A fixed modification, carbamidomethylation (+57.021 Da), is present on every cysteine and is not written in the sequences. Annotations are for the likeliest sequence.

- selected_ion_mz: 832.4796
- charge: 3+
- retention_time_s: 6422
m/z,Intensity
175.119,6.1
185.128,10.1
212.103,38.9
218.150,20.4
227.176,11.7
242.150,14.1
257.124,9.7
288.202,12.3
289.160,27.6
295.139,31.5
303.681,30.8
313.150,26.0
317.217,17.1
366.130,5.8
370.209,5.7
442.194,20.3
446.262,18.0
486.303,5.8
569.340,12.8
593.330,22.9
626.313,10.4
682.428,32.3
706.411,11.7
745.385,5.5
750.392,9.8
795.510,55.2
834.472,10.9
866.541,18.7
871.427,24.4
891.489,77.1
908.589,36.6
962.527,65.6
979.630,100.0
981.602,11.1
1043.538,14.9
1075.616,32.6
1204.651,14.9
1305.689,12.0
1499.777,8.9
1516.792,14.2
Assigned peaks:
- 218.15: y2
- 317.22: y3
- 446.26: y4
- 593.33: y5
- 706.41: y6
- 834.47: y7
- 891.49: y8
- 962.53: y9
- 1075.62: y10
- 1204.65: y11
- 1305.69: y12
- 1516.79: y14
- 569.34: b5
- 682.43: b6
- 795.51: b7
- 908.59: b8
- 979.63: b9
- 1499.78: y14-NH3
- 750.39: y14-NH3++
- 185.13: LA internal
- 212.10: PN internal
- 227.18: LL internal
- 242.15: QL internal
- 257.12: QQ internal
- 295.14: PNT-H2O internal
- 313.15: PNT internal
- 370.21: QQL internal
- 442.19: PNTE internal
- 626.31: PNTELA internal
Peptide: KAQQLLILAPNTELAGQIFEVAK
ID confidence: firm
PTMs: none | Monoisotopic mass: 2494.4159 Da | Precursor mass error: +0.4 ppm | Share of listed intensity explained: 82% | Backbone bonds with an ion: 16 of 22 | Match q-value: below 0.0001 | Protein match: RNA helicase (SMU_1388, Q8DTF9) | Species: Streptococcus mutans | Neutral mass: 2494.417 Da

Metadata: Sampled organism(s): Streptococcus mutans serotype C. Experimental condition: material: cytoplasmic membrane; medium: Terleckyj defined medium; genotype: wild type. The protein sample was treated with trypsin for digestion. The instrument in this experiment was Q Exactive HF.